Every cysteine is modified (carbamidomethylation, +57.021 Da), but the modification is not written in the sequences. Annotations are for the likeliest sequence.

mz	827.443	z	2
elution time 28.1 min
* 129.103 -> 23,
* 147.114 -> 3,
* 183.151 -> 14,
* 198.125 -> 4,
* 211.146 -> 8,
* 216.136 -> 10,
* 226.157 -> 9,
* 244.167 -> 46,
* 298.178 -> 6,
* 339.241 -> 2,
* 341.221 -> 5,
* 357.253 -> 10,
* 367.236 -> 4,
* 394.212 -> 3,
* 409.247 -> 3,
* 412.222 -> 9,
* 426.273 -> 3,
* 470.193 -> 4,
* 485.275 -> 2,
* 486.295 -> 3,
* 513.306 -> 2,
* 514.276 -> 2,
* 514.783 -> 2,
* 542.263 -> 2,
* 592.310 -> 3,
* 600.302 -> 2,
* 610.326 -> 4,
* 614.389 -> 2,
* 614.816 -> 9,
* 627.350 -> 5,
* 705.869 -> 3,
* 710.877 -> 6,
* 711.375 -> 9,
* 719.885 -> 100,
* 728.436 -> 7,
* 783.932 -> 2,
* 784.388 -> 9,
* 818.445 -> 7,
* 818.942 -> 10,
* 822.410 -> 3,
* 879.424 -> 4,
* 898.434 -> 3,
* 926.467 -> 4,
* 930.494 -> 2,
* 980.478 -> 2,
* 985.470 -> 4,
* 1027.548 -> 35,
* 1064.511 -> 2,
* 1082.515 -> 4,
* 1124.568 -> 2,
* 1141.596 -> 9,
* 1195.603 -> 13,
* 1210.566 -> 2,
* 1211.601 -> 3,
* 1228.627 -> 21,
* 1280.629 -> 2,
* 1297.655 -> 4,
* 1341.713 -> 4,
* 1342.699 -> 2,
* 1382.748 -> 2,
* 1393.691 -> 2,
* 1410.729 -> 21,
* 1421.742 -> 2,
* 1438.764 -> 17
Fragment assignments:
mz,ion
719.885,y13 2+
244.167,y2
1027.548,y9
129.103,y1-H2O
1410.729,b13
1228.627,y11
1438.764,y13
183.151,internal PI-CO
216.136,b2
818.942,precursor-NH3 2+
357.253,y3
1141.596,y10
614.816,y11 2+
412.222,internal PISN
226.157,y2-H2O
711.375,y13-NH3 2+
211.146,internal PI
728.436,y6
818.445,precursor-H2O 2+
710.877,y13-H2O 2+
298.178,internal PIS
627.350,b6
610.326,b6-NH3
198.125,b2-H2O
926.467,b9
1341.713,y12
1297.655,b12
409.247,b4-NH3
147.114,y1
705.869,b13 2+
1211.601,y11-NH3
486.295,y4
426.273,b4
542.263,internal PSDNK
1280.629,b12-NH3
514.276,y9 2+
513.306,b5
930.494,y8
1124.568,y10-NH3
339.241,y3-H2O
614.389,y5
485.275,internal NKEL
783.932,y14 2+
1421.742,y13-NH3
ID: SKPISNPSDNKELPK (0.99)
Chemical formula: C71H120N20O25
Matched intensity: 86%
Protein match: Trans-Golgi network integral membrane protein 2 (TGOLN2, O43493)
Residues: 263-277
Observed mass: 1652.871 Da
Order not fixed by the main ion series: S8-D9

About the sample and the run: The origin of the sample is Homo sapiens. Acquired with HCD fragmentation.